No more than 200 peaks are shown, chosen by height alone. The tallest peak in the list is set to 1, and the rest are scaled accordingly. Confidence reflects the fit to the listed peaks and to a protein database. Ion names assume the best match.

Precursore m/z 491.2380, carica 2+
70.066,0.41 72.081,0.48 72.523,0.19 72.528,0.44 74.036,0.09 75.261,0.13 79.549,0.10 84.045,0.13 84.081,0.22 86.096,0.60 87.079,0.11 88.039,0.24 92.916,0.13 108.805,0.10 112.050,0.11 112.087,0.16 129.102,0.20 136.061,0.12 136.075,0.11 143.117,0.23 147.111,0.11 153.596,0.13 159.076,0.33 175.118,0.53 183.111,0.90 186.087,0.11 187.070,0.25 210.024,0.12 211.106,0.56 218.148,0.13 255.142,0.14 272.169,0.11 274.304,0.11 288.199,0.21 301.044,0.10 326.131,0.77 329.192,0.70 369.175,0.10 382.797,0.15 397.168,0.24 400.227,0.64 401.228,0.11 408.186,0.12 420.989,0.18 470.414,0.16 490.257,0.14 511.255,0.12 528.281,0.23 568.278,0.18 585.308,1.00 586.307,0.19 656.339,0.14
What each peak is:
175.118	y1
272.169	y2
329.192	y3
400.227	y4
528.281	y5
585.308	y6
656.339	y7
211.106	b2
326.131	b3
397.168	b4
255.142	y2-NH3
511.255	y5-NH3
568.278	y6-NH3
84.045	a1
183.111	a2
369.175	a4
159.076	int. DA-CO
186.087	int. GQ
187.070	int. DA
70.066	Imm-P
72.081	Imm-V
88.039	Imm-D
112.087	Imm-R-NH3
401.228	y4 M+1
586.307	y6 M+1
Shortlist:
#1 (pyro)-QVDAGQAGPR (0.99)
Formula: C40H64N14O15; Calculated mass: 980.4676 Da; Share of listed intensity explained: 66%; Cleavages seen: 8 of 9; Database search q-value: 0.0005; Source protein: Transcription termination/antitermination protein NusG (nusG, A0A0K2G9J3); Protein's organism: Nitrospira moscoviensis; Precursor neutral mass: 980.461 Da; Stretches of unproven order: Q1-V2

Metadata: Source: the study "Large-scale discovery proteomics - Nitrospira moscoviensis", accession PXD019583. Source organism: Nitrospira moscoviensis. Conditions of this sample: run type: fraction series; strain: M-1; genome: NZ_CP011801.1; material: cells; medium: NOB mineral salts medium with nitrite; setting: membrane bioreactor, steady state; extract: soluble protein fraction, high pH reversed-phase fractionated; fraction: high pH fraction 1. The protease here was trypsin. The peptides were measured on Q Exactive.